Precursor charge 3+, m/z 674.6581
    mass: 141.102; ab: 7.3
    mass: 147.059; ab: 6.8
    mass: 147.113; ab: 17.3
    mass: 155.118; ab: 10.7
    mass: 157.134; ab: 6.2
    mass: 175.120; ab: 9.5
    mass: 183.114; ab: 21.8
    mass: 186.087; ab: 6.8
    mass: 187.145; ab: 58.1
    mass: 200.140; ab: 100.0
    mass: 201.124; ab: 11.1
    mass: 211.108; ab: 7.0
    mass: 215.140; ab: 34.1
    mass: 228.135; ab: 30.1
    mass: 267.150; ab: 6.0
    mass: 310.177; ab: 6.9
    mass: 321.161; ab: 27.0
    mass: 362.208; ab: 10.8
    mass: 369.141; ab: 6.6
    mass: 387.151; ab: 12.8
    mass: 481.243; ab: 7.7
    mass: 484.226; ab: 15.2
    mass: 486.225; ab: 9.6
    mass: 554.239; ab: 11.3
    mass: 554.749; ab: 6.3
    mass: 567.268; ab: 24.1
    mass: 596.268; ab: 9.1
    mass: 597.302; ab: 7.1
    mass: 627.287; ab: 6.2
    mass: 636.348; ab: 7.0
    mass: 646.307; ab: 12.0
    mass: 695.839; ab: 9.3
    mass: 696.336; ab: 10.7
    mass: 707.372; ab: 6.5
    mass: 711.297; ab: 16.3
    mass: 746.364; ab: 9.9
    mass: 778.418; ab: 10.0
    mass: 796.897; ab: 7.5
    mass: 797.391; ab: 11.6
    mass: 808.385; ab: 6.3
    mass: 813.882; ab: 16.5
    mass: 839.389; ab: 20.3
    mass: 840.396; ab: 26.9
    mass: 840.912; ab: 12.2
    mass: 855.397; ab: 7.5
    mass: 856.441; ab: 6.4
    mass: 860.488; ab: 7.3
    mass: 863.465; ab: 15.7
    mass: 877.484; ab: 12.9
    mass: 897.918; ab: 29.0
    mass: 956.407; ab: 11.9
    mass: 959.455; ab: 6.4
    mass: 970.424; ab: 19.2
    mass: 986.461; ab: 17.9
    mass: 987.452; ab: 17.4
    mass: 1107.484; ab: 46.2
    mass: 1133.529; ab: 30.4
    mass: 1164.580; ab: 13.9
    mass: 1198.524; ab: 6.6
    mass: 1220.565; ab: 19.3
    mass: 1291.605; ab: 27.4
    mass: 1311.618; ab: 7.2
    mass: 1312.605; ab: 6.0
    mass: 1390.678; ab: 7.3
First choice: NLDSTTVAIHDEEIYC(+71.04)K (0.90)
Modifications: propionamide on C16
Molecular formula: C86H136N22O32S
Calculated mass: 2020.9412 Da
Error: +5.6 ppm
Intensity explained: 48%
Backbone bonds with an ion: 13 of 16
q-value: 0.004
Organism: Homo sapiens
Observed mass: 2020.952 Da
Order not shown by the fragments: N1-L2, E12-I14
Labelled peaks:
| m/z | ion |
|---|---|
| 147.113 | y1+ |
| 183.114 | internal-TV-H2O |
| 200.140 | a2+ |
| 201.124 | internal-TV |
| 211.108 | b2-NH3+ |
| 228.135 | b2+ |
| 321.161 | y2+ |
| 484.226 | y3+ |
| 554.239 | y8++ |
| 646.307 | y10++ |
| 695.839 | y11++ |
| 696.336 | y11++ isotope |
| 746.364 | y12++ |
| 796.897 | y13++ |
| 840.396 | y14++ |
| 855.397 | y6+ |
| 897.918 | y15++ |
| 970.424 | y7+ |
| 1107.484 | y8+ |
| 1220.565 | y9+ |
| 1291.605 | y10+ |
| 1390.678 | y11+ |

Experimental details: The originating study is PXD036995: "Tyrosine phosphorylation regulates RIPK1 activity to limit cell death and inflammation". Species: Homo sapiens. Proteins were cut into peptides with trypsin. Instrument used: Orbitrap Fusion. Fragmentation used: HCD.